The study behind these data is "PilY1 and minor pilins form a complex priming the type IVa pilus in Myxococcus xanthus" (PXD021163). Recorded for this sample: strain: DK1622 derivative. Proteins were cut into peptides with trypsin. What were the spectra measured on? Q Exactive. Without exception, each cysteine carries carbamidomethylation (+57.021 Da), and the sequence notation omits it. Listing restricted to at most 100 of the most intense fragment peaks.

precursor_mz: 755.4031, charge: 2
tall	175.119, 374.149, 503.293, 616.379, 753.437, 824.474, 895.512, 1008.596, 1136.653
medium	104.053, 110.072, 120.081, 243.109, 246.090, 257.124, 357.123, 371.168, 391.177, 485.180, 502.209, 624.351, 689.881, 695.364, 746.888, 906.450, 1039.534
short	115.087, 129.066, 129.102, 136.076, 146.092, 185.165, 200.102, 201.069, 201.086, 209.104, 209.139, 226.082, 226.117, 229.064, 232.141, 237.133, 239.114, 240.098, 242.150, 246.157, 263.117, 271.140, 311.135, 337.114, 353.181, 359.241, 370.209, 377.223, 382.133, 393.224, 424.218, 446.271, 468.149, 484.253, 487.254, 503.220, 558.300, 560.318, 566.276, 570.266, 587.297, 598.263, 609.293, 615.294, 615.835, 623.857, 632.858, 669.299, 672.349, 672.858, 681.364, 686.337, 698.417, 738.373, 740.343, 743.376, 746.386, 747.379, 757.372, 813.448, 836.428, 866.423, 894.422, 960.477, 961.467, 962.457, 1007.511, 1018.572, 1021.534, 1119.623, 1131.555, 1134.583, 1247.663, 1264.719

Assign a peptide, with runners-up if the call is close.
MNQQLAAHLGSIAR
Confidence: 0.99
Runners-up: -

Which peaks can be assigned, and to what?
104.053 imm. M
110.072 imm. H
175.119 y1
209.104 int AH
229.064 b2-NH3
242.150 int QL
243.109 int NQ
246.090 b2
246.157 y2
257.124 int QQ
357.123 b3-NH3
359.241 y3
370.209 int QQL
371.168 int NQQ
374.149 b3
377.223 y7++
393.224 int LAAH
446.271 y4
484.253 int NQQL
485.180 b4-NH3
502.209 b4
503.293 y5
560.318 y11-NH3++
587.297 a5
598.263 b5-NH3
615.294 b5
616.379 y6
623.857 y12-H2O++
624.351 y12-NH3++
632.858 y12++
669.299 b6-NH3
681.364 y13-NH3++
686.337 b6
689.881 y13++
740.343 b7-NH3
746.888 parent-NH3++
753.437 y7
757.372 b7
824.474 y8
894.422 b8
895.512 y9
1007.511 b9
1008.596 y10
1119.623 y11-NH3
1136.653 y11
1264.719 y12
Apparently also in the isolation window: HVVLGSNELANPQYAANPTNR, charge 3, m/z 755.72; its peaks: b2 237.133, y7 743.376, b8 836.428, y8 906.450, y10 1131.555